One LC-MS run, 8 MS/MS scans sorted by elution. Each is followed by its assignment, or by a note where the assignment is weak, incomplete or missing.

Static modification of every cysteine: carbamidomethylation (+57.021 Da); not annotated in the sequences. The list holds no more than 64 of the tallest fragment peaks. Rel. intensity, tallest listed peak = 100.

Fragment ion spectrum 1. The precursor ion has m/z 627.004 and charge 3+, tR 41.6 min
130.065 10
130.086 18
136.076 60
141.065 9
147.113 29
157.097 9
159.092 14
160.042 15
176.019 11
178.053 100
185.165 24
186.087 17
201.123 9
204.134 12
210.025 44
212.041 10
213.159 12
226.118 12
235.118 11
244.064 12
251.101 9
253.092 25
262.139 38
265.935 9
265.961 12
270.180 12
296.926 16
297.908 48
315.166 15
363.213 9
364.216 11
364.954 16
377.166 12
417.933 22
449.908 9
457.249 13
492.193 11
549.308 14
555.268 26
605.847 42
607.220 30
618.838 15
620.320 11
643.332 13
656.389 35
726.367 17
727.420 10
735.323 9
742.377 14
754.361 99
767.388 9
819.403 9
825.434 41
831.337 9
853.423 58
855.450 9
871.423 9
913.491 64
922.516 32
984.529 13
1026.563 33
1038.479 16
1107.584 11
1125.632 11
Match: NNPGFIVRKVYDTVEK
Match confidence: 90%
Modified residues: none
Intensity explained: 22%
Bond coverage: 5 of 15
Order not fixed by the main ion series: N1-I6, R8-K9, Y11-E15
Assigned peaks:
130.086	y1-NH3
136.076	immonium Y
147.113	y1
643.332	b6
742.377	b7
754.361	y6
853.423	y7
1125.632	b10

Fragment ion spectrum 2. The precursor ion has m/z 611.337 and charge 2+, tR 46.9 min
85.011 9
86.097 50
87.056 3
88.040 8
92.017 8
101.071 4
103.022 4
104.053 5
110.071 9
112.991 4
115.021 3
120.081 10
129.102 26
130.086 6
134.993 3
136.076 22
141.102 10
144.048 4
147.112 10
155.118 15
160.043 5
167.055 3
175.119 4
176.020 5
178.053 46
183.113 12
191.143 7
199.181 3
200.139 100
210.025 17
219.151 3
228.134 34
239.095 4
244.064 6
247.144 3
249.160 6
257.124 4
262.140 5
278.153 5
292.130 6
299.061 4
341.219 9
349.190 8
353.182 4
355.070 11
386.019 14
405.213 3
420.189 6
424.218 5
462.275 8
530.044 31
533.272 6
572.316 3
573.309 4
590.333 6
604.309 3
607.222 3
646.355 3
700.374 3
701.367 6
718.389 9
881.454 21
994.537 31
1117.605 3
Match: NILYQQLAMK
Match confidence: 99%
Modified residues: none
Intensity explained: 56%
Bond coverage: 8 of 9
Order not fixed by the main ion series: N1-I2
Assigned peaks:
86.097	immonium L/I
87.056	a1
101.071	immonium Q
104.053	immonium M
129.102	y1-H2O
130.086	y1-NH3
136.076	immonium Y
147.112	y1
200.139	a2
228.134	b2
257.124	internal QQ
278.153	y2
292.130	internal YQ
341.219	b3
349.190	y3
405.213	internal LYQ
420.189	internal YQQ
462.275	y4
533.272	internal LYQQ
573.309	y5-NH3
590.333	y5
701.367	y6-NH3
718.389	y6
881.454	y7
994.537	y8

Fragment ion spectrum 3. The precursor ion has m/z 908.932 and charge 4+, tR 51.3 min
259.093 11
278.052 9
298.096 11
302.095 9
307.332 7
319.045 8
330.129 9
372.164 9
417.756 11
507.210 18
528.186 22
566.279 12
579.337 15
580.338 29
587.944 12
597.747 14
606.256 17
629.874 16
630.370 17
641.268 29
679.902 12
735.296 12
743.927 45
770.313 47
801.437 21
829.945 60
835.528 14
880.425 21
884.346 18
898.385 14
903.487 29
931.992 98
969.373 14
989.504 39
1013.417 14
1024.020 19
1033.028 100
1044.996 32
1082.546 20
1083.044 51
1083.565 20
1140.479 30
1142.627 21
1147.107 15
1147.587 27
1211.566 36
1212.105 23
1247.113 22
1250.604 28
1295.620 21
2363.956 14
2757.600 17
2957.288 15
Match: HCETLENQQAEEVSDGFGDEVVPVEVRPGHIR
Match confidence: 99%
Modified residues: only the fixed ones
Intensity explained: 69%
Bond coverage: 19 of 31
Protein: Coilin (COIL, Q8RWK8)
Order not fixed by the main ion series: H1-C2, E3-T4, E20-V21, P23-E25, V26-R27, P28-R32
Assigned peaks:
259.093	internal EE
298.096	b2
302.095	internal GDE
330.129	internal AEE
417.756	y7++
528.186	b4
579.337	y5
580.338	y10++
597.747	b10-NH3++
606.256	b10++
629.874	y11++
641.268	b5
735.296	b12++
743.927	y13++
770.313	b6
801.437	y14++
829.945	y15++
884.346	b7
903.487	y16++
931.992	y17++
989.504	y18++
1024.020	y19-H2O++
1033.028	y19++
1082.546	y20++
1083.044	y20++ isotope
1140.479	b9
1142.627	y10-NH3
1211.566	p+++
1247.113	y23++

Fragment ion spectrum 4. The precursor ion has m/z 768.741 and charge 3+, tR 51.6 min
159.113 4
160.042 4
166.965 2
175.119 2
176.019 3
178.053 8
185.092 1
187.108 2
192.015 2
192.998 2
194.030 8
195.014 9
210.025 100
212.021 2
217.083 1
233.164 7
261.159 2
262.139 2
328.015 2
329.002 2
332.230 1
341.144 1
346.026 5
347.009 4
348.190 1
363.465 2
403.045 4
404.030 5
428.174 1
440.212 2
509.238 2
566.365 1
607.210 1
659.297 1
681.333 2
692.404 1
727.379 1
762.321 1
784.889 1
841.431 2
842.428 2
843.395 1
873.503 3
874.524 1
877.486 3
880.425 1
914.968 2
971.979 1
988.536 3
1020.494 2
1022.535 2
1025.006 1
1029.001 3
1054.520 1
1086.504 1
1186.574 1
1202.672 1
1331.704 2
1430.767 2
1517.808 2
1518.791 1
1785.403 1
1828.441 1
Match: FISPNEVSVETIDGGNTIVKGK
Match confidence: 90%
Modified residues: none
Intensity explained: 12%
Bond coverage: 9 of 21
Order not fixed by the main ion series: F1-I2, P4-V7, T11-I12, G14-V19, K20-K22
Assigned peaks:
187.108	y2-NH3
233.164	a2
261.159	b2
332.230	y3
348.190	b3
873.503	y9
988.536	y10
1022.535	y20++
1186.574	b11-NH3
1202.672	y12
1331.704	y13
1430.767	y14
1517.808	y15

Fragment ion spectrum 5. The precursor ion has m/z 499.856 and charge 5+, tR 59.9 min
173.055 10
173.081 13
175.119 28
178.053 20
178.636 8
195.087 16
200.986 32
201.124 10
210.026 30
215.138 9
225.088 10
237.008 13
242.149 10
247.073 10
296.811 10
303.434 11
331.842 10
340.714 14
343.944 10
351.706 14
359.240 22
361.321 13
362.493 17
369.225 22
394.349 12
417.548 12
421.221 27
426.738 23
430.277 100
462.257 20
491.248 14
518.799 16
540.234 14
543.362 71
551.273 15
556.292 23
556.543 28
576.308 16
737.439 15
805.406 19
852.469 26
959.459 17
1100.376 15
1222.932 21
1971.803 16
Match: DGTGVRDYIHVMDLADGHIAALR
Match confidence: 99%
Modified residues: none
Intensity explained: 48%
Bond coverage: 11 of 22
Order not fixed by the main ion series: D1-G2, T3-M12, A21-L22
Assigned peaks:
173.055	b2
175.119	y1
195.087	internal GH
247.073	internal MD
340.714	y6++
359.240	y3
369.225	y7++
426.738	y8++
430.277	y4
462.257	y9++
518.799	y10++
543.362	y5
576.308	y11++
737.439	y7
852.469	y8
959.459	b9-H2O

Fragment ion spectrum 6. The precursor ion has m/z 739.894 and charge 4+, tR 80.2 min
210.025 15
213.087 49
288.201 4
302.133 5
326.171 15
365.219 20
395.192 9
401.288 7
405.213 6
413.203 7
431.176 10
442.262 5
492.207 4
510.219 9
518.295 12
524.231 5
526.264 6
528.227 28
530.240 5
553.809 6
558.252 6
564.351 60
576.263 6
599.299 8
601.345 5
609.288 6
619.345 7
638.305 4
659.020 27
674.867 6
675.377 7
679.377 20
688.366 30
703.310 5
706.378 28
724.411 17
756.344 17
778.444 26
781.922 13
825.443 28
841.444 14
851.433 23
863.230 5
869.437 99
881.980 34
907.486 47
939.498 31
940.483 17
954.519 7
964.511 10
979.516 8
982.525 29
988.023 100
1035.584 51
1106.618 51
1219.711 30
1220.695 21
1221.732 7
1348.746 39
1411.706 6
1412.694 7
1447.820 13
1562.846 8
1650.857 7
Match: KFETLSYLPDLSDVELAKEVDYLLR
Match confidence: 99%
Modified residues: none
Intensity explained: 82%
Bond coverage: 20 of 24
Order not fixed by the main ion series: K1-E3, T4-L5, L24-R25
Assigned peaks:
213.087	internal PD
288.201	y2
302.133	internal SDV
326.171	internal LPD
401.288	y3
405.213	b3
413.203	internal PDLS
431.176	internal DLSD
518.295	y8++
528.227	internal PDLSD
553.809	y9++
564.351	y4
619.345	b5
659.020	y17+++
679.377	y5
688.366	b6-H2O
706.378	b6
724.411	y12++
778.444	y6
781.922	y13++
825.443	y14++
841.444	a7
851.433	b7-H2O
869.437	b7
881.980	y15++
907.486	y7
939.498	y16++
964.511	b8-H2O
979.516	y17-NH3++
982.525	b8
988.023	y17++
1035.584	y8
1106.618	y9
1219.711	y10
1348.746	y11
1447.820	y12
1562.846	y13

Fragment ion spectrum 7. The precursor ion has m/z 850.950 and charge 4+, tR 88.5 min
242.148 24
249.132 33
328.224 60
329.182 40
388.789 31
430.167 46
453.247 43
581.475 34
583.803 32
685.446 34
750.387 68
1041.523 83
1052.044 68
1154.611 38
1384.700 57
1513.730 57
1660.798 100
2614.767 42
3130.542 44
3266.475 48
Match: TLLVSAPGLGQYVSGAILFEETLYQSTTEGKK
Match confidence: 60%
Assigned peaks:
242.148	internal GAI
328.224	b3
329.182	internal SGAI
453.247	internal PGLGQ
750.387	y7
1041.523	y9
1154.611	y10
1384.700	y12
1513.730	y13
1660.798	y14

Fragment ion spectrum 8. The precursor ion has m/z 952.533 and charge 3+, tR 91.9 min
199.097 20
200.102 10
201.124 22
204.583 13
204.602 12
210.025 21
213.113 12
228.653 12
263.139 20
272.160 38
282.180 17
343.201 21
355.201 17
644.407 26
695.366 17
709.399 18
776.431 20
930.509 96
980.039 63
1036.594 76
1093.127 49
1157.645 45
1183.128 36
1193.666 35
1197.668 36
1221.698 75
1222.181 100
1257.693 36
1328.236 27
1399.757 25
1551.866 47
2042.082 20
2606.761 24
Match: SLAAAGAEILVGTWVPALNIFETSLRR
Match confidence: 90%
Modified residues: none
Intensity explained: 51%
Bond coverage: 9 of 26
Order not fixed by the main ion series: S1-L2, G6-A7, G12-R27
Assigned peaks:
200.102	internal AAG
201.124	b2
272.160	b3
282.180	internal PAL
343.201	b4
930.509	y16++
980.039	y17++
1036.594	y18++
1093.127	y19++
1157.645	y20++
1221.698	y22++
1328.236	y25++
1399.757	y12-NH3

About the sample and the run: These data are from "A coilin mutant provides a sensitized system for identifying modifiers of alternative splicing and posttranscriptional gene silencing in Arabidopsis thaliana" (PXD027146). Origin (species): Arabidopsis thaliana. The sample: strain: Col-0; material: seedlings; time: 2 weeks old. Proteolysis was carried out with trypsin. Fragmentation: HCD; instrument: Q Exactive.